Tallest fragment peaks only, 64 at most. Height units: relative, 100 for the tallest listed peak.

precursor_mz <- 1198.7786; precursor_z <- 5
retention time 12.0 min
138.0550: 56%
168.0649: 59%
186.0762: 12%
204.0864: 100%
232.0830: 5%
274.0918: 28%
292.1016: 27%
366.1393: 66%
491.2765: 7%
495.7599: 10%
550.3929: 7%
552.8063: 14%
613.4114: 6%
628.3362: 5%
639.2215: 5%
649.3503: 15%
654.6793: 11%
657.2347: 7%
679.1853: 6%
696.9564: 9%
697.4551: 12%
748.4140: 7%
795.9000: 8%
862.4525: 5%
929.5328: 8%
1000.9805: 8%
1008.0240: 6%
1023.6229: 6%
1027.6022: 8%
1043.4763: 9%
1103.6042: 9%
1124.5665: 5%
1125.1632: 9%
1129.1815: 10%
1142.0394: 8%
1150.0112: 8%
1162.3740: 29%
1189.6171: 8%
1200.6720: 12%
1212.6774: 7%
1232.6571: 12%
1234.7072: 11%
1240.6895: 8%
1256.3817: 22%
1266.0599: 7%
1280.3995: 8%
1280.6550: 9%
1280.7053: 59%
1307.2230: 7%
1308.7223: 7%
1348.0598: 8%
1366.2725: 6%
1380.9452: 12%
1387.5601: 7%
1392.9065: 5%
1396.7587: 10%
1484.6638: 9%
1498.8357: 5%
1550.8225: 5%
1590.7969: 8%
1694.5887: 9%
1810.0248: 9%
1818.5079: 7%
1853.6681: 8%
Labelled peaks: {"y2 +VK(tmtpro)": 550.39, "y7": 1392.91, "y7++": 696.96, "y13++": 1023.62, "b2 +(tmtpro)-AD": 491.28, "b4 +GT": 649.35, "b5 +V": 748.41, "b6 +N": 862.45, "b8 +QI": 1103.60, "b9 +E": 1232.66, "b13": 1590.80, "HexNAc fragment oxonium": 138.06, "HexNAc-2H2O oxonium": 168.06, "HexNAc-H2O oxonium": 186.08, "HexNAc oxonium": 204.09, "HexHexNAc oxonium": 366.14, "Y0+++": 1212.68, "Y2+++": 1348.06, "Y0++": 1818.51, "y7++ isotope": 697.46}
Rank 1: (tmtpro)-ADGTVNQIEGEATPVNLTEPAK(tmtpro)LEVK(tmtpro) plus an N-glycan near 2353 Da; its composition is open, taking the precursor as the M+1 isotope peak [probable]
Precursor neutral mass: 5988.857 Da

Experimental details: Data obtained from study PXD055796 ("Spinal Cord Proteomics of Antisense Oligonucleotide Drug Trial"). Species: Homo sapiens. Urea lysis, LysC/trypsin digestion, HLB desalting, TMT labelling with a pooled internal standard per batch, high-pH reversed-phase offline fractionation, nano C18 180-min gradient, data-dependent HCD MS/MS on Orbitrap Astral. Experimental condition: run type: fraction series; material: spinal cord tissue; extract: high-pH reversed-phase peptide fraction; fraction: 60. The enzyme used for digestion was trypsin. Run on Orbitrap Astral, fragmented with HCD.